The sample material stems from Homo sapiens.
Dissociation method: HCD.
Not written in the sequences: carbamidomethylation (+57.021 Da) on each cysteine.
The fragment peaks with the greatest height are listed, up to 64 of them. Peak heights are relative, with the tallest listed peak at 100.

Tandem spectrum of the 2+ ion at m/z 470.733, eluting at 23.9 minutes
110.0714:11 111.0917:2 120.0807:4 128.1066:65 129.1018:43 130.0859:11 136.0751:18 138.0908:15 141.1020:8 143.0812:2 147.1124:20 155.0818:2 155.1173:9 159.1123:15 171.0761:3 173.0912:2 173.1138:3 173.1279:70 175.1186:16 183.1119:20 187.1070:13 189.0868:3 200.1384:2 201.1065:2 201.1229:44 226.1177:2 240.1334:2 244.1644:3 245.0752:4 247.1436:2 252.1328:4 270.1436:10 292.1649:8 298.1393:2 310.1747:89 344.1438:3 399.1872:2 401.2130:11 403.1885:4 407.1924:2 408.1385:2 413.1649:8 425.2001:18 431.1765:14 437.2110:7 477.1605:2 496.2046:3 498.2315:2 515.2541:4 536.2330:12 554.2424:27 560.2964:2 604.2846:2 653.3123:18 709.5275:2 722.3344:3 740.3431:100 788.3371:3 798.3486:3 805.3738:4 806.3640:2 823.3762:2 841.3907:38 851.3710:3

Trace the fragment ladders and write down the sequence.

For the precursor at m/z 470.733 in charge state 2+, the neutral mass is 939.451 Da.

y series, read from the C-terminus, beginning at water plus a proton (19.018):
y1 147.1124: +128.0946 = K
y2 310.1747: +163.0623 = Y
y3 425.2001: +115.0254 = D
y4 554.2424: +129.0423 = E
y5 653.3123: +99.0699 = V
y6 740.3431: +87.0308 = S
y7 841.3907: +101.0476 = T
Remainder from the last y ion to MH+: 99.07 = V

Peptide: VTSVEDYK | calculated mass: 939.455 Da.

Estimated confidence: secure
Annotation:
| m/z | ion |
|---|---|
| 740.34 | y6 |
| 310.17 | y2 |
| 173.13 | a2 |
| 201.12 | b2 |
| 129.10 | y1-18 |
| 841.39 | y7 |
| 554.24 | y4 |
| 147.11 | y1 |
| 183.11 | b2-18 |
| 425.20 | y3 |
| 136.08 | immonium Y |
| 653.31 | y5 |
| 159.11 | int SV-28 |
| 431.18 | int SVED |
| 187.11 | int SV |
| 536.23 | y4-18 |
| 130.09 | y1-17 |
| 270.14 | b3-18 |
| 292.16 | y2-18 |
| 245.08 | int ED |
| 722.33 | y6-18 |
| 189.09 | int TS |
| 344.14 | int VED |
| 171.08 | int TS-18 |
| 407.19 | y3-18 |
| 823.38 | y7-18 |
| 408.14 | int EDY |